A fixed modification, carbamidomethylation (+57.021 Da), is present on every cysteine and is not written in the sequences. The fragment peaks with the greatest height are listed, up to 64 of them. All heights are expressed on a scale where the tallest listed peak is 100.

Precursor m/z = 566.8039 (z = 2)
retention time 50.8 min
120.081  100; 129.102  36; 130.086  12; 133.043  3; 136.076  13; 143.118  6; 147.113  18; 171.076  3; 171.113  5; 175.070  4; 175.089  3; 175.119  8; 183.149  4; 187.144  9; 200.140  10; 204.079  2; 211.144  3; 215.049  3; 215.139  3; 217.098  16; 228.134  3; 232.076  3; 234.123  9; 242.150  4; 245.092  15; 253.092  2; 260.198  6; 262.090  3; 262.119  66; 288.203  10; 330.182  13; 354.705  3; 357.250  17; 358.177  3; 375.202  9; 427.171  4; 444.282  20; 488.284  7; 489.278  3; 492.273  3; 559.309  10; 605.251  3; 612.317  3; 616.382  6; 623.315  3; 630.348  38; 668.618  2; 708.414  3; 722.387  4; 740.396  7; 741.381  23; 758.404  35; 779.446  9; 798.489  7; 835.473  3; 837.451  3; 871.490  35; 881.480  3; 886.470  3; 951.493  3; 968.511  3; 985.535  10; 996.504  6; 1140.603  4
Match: FNIQADSPIK (prob. 99%)
Modified residues: none; Chemical formula: C51H81N13O16; Precursor mass error: +0.7 ppm; Bonds covered: 9 of 9; From protein: Vitellogenin domain-containing protein (pum2, A0A8C4GTF6); Residues: 1314-1323; Measured neutral mass: 1131.593 Da; Order taken from the database: none
Peak annotations: 147.113 is y1; 260.198 is y2; 357.250 is y3; 444.282 is y4; 559.309 is y5; 630.348 is y6; 758.404 is y7; 871.490 is y8; 985.535 is y9; 262.119 is b2; 375.202 is b3; 129.102 is y1-18; 130.086 is y1-17; 740.396 is y7-18; 741.381 is y7-17; 968.511 is y9-17; 245.092 is b2-17; 358.177 is b3-17; 234.123 is a2; 183.149 is int PI-28; 200.140 is int NI-28; 211.144 is int PI; 228.134 is int NI; 242.150 is int IQ; 120.081 is F immonium

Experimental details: The sample is from Dicentrarchus labrax. The enzyme used for digestion was trypsin. Instrument | Orbitrap Exploris 480.